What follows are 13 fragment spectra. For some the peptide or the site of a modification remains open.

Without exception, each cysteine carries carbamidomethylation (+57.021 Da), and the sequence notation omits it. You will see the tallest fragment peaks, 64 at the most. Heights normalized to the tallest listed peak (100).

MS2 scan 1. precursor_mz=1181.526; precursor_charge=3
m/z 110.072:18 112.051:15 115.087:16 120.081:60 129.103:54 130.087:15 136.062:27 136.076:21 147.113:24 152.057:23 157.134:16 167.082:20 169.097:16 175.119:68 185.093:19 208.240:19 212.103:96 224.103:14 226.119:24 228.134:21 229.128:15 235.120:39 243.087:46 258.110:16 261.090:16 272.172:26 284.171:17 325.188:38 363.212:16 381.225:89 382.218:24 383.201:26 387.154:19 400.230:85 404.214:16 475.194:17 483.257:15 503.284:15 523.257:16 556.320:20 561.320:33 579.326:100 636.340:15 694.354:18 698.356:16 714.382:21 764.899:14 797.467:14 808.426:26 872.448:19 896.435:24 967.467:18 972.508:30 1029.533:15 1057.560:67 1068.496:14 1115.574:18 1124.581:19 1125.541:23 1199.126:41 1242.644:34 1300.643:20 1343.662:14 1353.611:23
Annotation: 147.11 = y1, 284.17 = y2, 381.23 = y3, 579.33 = y5, 694.35 = y6, 896.44 = y8, 967.47 = y9, 1125.54 = y11, 1353.61 = y13, 483.26 = b5, 129.10 = y1-H2O, 130.09 = y1-NH3, 363.21 = y3-H2O, 561.32 = y5-H2O, 523.26 = b6-NH3, 636.34 = b7-NH3, 228.13 = a3, 258.11 = internal DAA, 325.19 = internal PNL, 110.07 = imm(H)
First choice: ASPNLGIGS[Phospho]VTGDGAQDQDAAALNNGTAAMDPTPHK
How sure: 55%
Alternative assignments: ASPNLGIGSVT[Phospho]GDGAQDQDAAALNNGTAAMDPTPHK 30%
Protein match: Uncharacterized protein (NCU07416, V5IQW0) | Position in protein: 176-211 | Measured neutral mass: 3541.556 Da

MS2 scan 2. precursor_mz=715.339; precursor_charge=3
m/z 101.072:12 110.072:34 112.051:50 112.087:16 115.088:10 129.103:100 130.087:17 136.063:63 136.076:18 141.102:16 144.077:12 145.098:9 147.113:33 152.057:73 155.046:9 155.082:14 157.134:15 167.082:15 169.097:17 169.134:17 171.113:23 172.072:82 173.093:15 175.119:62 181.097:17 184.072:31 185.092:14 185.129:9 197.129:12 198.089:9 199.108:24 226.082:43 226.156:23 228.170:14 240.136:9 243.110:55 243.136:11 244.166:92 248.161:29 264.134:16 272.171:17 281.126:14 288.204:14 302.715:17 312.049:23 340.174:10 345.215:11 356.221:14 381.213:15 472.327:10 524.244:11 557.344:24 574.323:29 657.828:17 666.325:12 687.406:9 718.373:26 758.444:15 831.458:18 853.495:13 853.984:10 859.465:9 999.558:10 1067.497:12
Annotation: 147.11 = y1, 244.17 = y2, 345.22 = y3, 574.32 = y6, 687.41 = y7, 758.44 = y8, 172.07 = b2, 243.11 = b3, 524.24 = b10^2+, 129.10 = y1-H2O, 130.09 = y1-NH3, 226.16 = y2-H2O, 999.56 = y11-H3PO4, 155.05 = b2-NH3, 226.08 = b3-NH3, 144.08 = a2
First choice: NGAPTIS[Phospho]PTKS[Phospho]ATALGATTPK
How sure: 35%
Alternative assignments: NGAPTIS[Phospho]PTKSAT[Phospho]ALGATTPK 25%; NGAPT[Phospho]ISPTKS[Phospho]ATALGATTPK 5%; NGAPTISPT[Phospho]KSAT[Phospho]ALGATTPK 5%
Measured neutral mass: 2142.995 Da

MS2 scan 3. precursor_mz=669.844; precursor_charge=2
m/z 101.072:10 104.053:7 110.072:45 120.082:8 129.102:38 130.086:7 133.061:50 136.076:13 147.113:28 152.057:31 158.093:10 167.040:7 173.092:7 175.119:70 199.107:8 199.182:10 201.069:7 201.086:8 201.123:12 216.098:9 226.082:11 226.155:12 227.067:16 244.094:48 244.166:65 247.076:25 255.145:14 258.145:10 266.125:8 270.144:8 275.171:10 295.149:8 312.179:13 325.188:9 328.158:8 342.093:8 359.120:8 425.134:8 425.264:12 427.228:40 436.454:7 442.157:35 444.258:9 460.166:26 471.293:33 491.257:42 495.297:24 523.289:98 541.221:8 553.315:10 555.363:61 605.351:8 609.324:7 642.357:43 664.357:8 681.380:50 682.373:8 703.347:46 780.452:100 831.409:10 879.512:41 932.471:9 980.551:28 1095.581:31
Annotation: 175.12 = y1, 312.18 = y2, 425.26 = y3, 553.32 = y4, 681.38 = y5, 780.45 = y6, 879.51 = y7, 980.55 = y8, 1095.58 = y9, 244.09 = b2, 359.12 = b3, 460.17 = b4, 158.09 = y1-NH3, 295.15 = y2-NH3, 664.36 = y5-NH3, 226.08 = b2-H2O, 227.07 = b2-NH3, 342.09 = b3-NH3, 442.16 = b4-H2O, 541.22 = b5-H2O, 216.10 = a2, 201.12 = internal TV, 101.07 = imm(Q), 110.07 = imm(H)
First choice: DQDTVVQQLHR
How sure: 99%
Modified residues: none | Calculated mass: 1337.6688 Da | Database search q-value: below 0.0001 | Protein match: Chromatin remodelling complex ATPase chain ISW1 (crf4-1, Q7RXH5) | Position in protein: 378-388 | Measured neutral mass: 1337.673 Da

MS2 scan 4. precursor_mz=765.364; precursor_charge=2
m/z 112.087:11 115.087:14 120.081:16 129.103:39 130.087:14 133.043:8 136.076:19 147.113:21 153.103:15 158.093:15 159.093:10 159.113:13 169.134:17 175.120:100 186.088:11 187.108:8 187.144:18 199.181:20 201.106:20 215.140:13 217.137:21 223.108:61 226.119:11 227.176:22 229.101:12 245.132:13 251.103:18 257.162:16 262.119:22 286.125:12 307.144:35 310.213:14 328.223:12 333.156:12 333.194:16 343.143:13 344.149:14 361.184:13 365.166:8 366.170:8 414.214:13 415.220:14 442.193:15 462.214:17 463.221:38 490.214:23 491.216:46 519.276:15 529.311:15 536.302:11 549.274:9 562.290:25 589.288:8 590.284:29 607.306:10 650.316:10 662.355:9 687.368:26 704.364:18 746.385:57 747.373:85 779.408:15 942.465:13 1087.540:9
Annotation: 147.11 = y1, 307.14 = y2, 549.27 = y4, 662.36 = y5, 251.10 = b2, 129.10 = y1-H2O, 130.09 = y1-NH3, 223.11 = a2, 133.04 = imm(C(cam)), 136.08 = imm(Y), 159.09 = imm(W)
First choice: SYSTDKWIEICK
How sure: 90%
Modified residues: only the fixed ones | Calculated mass: 1528.7232 Da | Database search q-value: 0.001 | Protein match: Citrate synthase, mitochondrial (cit-1, P34085) | Position in protein: 456-467 | Measured neutral mass: 1528.713 Da

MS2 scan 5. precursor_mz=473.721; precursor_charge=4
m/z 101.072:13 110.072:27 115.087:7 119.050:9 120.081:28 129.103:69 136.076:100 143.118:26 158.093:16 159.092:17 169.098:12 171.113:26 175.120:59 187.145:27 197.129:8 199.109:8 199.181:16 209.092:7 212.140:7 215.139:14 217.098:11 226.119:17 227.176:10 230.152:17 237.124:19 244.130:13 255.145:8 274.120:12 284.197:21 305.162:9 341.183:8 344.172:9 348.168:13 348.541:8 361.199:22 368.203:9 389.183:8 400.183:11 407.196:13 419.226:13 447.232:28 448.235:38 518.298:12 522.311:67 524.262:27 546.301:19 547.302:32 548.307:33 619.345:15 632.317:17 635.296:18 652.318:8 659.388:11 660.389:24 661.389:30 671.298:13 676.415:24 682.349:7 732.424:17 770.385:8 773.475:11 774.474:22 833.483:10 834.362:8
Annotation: 175.12 = y1, 361.20 = y2, 524.26 = y3, 652.32 = y4, 244.13 = b2, 407.20 = b3, 158.09 = y1-NH3, 344.17 = y2-NH3, 635.30 = y4-NH3, 226.12 = b2-H2O, 389.18 = b3-H2O, 341.18 = internal PDK, 671.30 = internal PDKSQD, 101.07 = imm(Q), 136.08 = imm(Y), 159.09 = imm(W)
First choice: DKYPDKSQDYQYWR
How sure: 90%
Modified residues: none | Calculated mass: 1890.8537 Da | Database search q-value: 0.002 | Protein match: ATP-binding cassette sub-family F member 2 (NCU08920, Q1K670) | Position in protein: 482-495 | Measured neutral mass: 1890.855 Da

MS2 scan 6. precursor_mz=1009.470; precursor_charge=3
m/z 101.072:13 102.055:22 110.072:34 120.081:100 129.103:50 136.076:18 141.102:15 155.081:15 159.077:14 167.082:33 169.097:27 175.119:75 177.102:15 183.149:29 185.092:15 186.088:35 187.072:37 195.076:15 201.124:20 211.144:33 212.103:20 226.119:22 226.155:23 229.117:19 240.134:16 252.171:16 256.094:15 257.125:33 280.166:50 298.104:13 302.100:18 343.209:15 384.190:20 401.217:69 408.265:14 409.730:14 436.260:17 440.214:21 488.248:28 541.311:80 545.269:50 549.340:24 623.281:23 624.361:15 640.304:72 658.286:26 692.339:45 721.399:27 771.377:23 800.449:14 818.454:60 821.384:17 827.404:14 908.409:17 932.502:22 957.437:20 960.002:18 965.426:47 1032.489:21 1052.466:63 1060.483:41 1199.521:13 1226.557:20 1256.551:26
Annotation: 175.12 = y1, 343.21 = y3, 721.40 = y7, 818.45 = y8, 409.73 = y8^2+, 932.50 = y9, 1060.48 = b10, 800.45 = y8-H2O, 401.22 = y8-NH3^2+, 1226.56 = b12-H3PO4, 1032.49 = a10, 110.07 = imm(H), 120.08 = imm(F)
First choice: HRDSASSFTAPS[Phospho]PPTAASFVNPPPPSPAR
How sure: 60%
Alternative assignments: HRDSASSFTAPSPPTAAS[Phospho]FVNPPPPSPAR 25%
Measured neutral mass: 3025.388 Da

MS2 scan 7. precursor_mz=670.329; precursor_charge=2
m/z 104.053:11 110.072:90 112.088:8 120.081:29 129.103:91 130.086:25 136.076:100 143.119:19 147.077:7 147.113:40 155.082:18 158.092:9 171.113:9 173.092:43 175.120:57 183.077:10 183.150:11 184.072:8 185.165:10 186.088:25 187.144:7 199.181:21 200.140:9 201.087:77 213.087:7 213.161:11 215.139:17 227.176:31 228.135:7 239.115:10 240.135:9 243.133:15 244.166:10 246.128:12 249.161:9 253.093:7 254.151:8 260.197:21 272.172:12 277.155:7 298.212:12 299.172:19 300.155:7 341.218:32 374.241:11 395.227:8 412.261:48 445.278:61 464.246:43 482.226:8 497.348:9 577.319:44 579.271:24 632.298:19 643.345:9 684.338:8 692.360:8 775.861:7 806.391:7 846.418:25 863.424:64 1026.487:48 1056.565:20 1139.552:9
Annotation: 175.12 = y1, 464.25 = y4, 579.27 = y5, 692.36 = y6, 806.39 = y7, 863.42 = y8, 1026.49 = y9, 1139.55 = y10, 201.09 = b2, 158.09 = y1-NH3, 183.08 = b2-H2O, 173.09 = a2, 112.09 = imm(R-NH3), 136.08 = imm(Y)
First choice: EALYGNLDSTTR
How sure: 99%
Modified residues: none | Calculated mass: 1338.6416 Da | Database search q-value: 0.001 | Protein match: Dynein heavy chain, cytoplasmic (ro-1, P45443) | Position in protein: 2278-2289 | Measured neutral mass: 1338.643 Da

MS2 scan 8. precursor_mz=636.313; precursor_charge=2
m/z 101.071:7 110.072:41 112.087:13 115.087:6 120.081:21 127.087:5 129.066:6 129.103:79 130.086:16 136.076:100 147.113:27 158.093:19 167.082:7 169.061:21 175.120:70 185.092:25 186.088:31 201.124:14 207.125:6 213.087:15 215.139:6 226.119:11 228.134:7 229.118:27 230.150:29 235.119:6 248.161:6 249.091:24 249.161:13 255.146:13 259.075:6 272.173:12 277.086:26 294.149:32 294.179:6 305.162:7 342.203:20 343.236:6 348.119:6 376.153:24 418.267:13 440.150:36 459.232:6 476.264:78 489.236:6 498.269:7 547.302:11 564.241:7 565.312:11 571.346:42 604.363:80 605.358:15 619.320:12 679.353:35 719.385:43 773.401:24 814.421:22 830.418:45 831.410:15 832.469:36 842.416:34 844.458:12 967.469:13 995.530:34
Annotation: 175.12 = y1, 476.26 = y4, 604.36 = y5, 719.39 = y6, 832.47 = y7, 995.53 = y8, 498.27 = y8^2+, 277.09 = b2, 440.15 = b3, 158.09 = y1-NH3, 305.16 = y2-NH3, 459.23 = y4-NH3, 213.09 = b2-CH4SO, 259.08 = b2-H2O, 376.15 = b3-CH4SO, 489.24 = b4-CH4SO, 249.09 = a2, 201.12 = internal LD-CO, 229.12 = internal LD, 112.09 = imm(R-NH3), 120.08 = imm(F), 136.08 = imm(Y)
First choice: M[Oxidation]EYLDKPGFR
How sure: 90%
Modified residues: oxidation on M1 | Calculated mass: 1270.6016 Da | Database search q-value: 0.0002 | Protein match: Nucleosome assembly protein (naf-1, F5HGC3) | Position in protein: 211-220 | Measured neutral mass: 1270.611 Da

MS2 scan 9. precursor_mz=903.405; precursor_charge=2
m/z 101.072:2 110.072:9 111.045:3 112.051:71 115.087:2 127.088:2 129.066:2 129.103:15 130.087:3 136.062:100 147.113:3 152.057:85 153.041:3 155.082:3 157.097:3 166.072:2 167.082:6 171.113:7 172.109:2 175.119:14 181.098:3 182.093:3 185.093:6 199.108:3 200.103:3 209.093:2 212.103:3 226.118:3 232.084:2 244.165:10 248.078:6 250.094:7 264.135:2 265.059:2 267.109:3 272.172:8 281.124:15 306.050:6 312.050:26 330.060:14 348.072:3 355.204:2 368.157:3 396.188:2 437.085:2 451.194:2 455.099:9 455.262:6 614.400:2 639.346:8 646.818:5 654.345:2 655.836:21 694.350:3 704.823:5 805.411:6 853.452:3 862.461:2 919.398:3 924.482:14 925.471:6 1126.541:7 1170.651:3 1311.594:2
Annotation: 147.11 = y1, 244.17 = y2, 455.26 = y4, 639.35 = y6, 924.48 = y9, 1126.54 = y11, 265.06 = b2, 129.10 = y1-H2O, 130.09 = y1-NH3, 167.08 = b2-H3PO4, 281.12 = b3-H3PO4, 368.16 = b4-H3PO4
First choice: S[Phospho]PNSTISDPSTPSPNPK
How sure: 85%
Modified residues: phosphorylation on S1 | Calculated mass: 1804.7880 Da | Protein match: HECT-type E3 ubiquitin transferase (NCU09866, V5IM79) | Position in protein: 33-49 | Measured neutral mass: 1804.795 Da

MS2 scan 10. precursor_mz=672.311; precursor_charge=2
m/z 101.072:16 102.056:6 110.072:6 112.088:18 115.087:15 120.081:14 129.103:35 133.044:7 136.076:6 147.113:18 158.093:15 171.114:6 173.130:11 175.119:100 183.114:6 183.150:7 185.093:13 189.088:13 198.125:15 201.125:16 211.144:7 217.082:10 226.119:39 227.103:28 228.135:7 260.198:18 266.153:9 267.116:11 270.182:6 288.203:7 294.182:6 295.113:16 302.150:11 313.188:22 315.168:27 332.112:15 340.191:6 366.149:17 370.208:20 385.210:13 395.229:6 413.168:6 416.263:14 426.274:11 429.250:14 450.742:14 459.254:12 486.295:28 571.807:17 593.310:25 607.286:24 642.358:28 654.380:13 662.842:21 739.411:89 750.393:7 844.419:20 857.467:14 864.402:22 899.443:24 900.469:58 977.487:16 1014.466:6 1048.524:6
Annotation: 175.12 = y1, 416.26 = y3, 642.36 = y5, 739.41 = y6, 370.21 = y6^2+, 899.44 = y7, 1014.47 = y8, 201.13 = b2, 158.09 = y1-NH3, 183.11 = b2-H2O, 173.13 = a2, 332.11 = internal SED, 101.07 = imm(Q), 102.06 = imm(E), 112.09 = imm(R-NH3), 133.04 = imm(C(cam))
First choice: ISEDCPPEIQR
How sure: 90%
Modified residues: only the fixed ones | Calculated mass: 1342.6187 Da | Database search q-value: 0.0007 | Protein match: Protein arginine N-methyltransferase 2 (ant-1, Q7SCW9) | Position in protein: 11-21 | Measured neutral mass: 1342.607 Da

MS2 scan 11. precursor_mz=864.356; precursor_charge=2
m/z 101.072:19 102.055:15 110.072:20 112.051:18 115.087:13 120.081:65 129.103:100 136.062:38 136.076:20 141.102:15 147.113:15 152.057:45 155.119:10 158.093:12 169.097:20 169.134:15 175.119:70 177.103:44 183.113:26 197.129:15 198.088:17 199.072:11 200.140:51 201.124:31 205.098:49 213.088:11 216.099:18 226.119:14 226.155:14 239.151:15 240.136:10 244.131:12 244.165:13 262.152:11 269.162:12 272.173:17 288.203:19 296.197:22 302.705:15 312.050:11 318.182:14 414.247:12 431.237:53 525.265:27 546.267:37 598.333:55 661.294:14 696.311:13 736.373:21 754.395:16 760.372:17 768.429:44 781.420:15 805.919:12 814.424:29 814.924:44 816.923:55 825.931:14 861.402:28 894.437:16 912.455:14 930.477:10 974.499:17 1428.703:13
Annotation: 175.12 = y1, 288.20 = y2, 696.31 = y6, 205.10 = b2, 318.18 = b3, 158.09 = y1-NH3, 414.25 = y4-H3PO4, 598.33 = y6-H3PO4, 930.48 = y10-H3PO4, 760.37 = b8-H3PO4, 177.10 = a2, 101.07 = imm(Q), 120.08 = imm(F)
First choice: GFLSS[Phospho]QSASSPSGS[Phospho]LR
How sure: 30%
Alternative assignments: GFLSSQS[Phospho]ASSPSGS[Phospho]LR 25%; GFLS[Phospho]SQSASSPSGS[Phospho]LR 20%; GFLSSQSASS[Phospho]PSGS[Phospho]LR 5%
Measured neutral mass: 1726.697 Da

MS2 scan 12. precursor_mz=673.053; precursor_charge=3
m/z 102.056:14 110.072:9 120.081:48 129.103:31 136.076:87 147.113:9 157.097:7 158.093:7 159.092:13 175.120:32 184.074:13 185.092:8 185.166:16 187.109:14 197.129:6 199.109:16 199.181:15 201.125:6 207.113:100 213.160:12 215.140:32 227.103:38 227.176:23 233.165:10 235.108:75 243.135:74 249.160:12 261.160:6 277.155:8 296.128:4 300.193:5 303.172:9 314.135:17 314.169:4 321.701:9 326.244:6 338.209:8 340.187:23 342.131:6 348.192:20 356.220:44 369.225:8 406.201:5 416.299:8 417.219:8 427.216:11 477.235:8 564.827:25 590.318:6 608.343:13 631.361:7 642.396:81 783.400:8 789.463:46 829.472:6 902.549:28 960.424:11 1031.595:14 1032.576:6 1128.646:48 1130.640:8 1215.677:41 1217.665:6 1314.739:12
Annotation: 175.12 = y1, 416.30 = y3, 642.40 = y5, 321.70 = y5^2+, 789.46 = y6, 902.55 = y7, 1031.60 = y8, 1128.65 = y9, 564.83 = y9^2+, 1215.68 = y10, 608.34 = y10^2+, 1314.74 = y11, 235.11 = b2, 348.19 = b3, 477.24 = b4, 590.32 = b5, 158.09 = y1-NH3, 207.11 = a2, 157.10 = internal SP-CO, 185.09 = internal SP, 185.17 = internal LV-CO, 187.11 = internal VS, 199.11 = internal PE-CO, 199.18 = internal LL-CO, 213.16 = internal LV, 215.14 = internal LE-CO, 227.10 = internal PE, 227.18 = internal LL, 233.17 = internal LF-CO, 243.14 = internal LE, 249.16 = internal YL-CO, 261.16 = internal LF, 277.16 = internal YL, 300.19 = internal LVS, 314.14 = internal SPE, 326.24 = internal LLV, 338.21 = internal LEL-H2O, 340.19 = internal PEL, 356.22 = internal LEL, 406.20 = internal YLE, 102.06 = imm(E), 120.08 = imm(F), 136.08 = imm(Y)
First choice: AYLELLVSPELFPEIKR
How sure: 99%
Modified residues: none | Calculated mass: 2016.1296 Da | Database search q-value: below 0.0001 | Protein match: Methylenetetrahydrofolate reductase 1 (NCU07690, Q7S830) | Position in protein: 458-474 | Measured neutral mass: 2016.137 Da

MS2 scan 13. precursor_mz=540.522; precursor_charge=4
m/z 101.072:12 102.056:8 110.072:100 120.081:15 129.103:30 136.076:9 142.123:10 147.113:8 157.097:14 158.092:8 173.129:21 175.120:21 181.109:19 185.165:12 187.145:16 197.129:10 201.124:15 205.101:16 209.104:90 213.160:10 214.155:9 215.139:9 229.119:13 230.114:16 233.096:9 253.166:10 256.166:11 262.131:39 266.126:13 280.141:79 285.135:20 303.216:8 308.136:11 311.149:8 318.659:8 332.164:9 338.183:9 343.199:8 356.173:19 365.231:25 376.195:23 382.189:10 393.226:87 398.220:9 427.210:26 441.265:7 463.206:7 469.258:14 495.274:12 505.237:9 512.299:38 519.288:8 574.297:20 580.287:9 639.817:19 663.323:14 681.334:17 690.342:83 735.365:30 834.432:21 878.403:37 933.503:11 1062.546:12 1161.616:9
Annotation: 175.12 = y1, 376.20 = y4, 505.24 = y5, 878.40 = y8, 574.30 = y10^2+, 639.82 = y11^2+, 690.34 = y12^2+, 201.12 = b2, 338.18 = b3, 580.29 = b5, 681.33 = b6, 158.09 = y1-NH3, 663.32 = b6-H2O, 332.16 = b6-H2O^2+, 382.19 = b7-NH3^2+, 173.13 = a2, 101.07 = imm(Q), 102.06 = imm(E), 110.07 = imm(H), 120.08 = imm(F)
First choice: TVHQNTVTMLRPFEESGGR
How sure: 99%
Modified residues: none | Calculated mass: 2158.0589 Da | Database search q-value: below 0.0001 | Protein match: Actin-related protein 2/3 complex subunit (NCU02781, Q7SE13) | Position in protein: 332-350 | Measured neutral mass: 2158.059 Da

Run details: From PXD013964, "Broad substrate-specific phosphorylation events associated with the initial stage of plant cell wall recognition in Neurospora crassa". This sample is of Neurospora crassa origin. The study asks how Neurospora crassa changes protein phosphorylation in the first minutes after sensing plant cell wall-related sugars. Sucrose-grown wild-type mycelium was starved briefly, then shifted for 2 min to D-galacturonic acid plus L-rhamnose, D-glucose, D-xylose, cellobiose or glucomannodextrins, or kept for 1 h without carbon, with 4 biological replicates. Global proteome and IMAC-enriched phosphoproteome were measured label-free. The proteins were cleaved with trypsin. MS used: Q Exactive.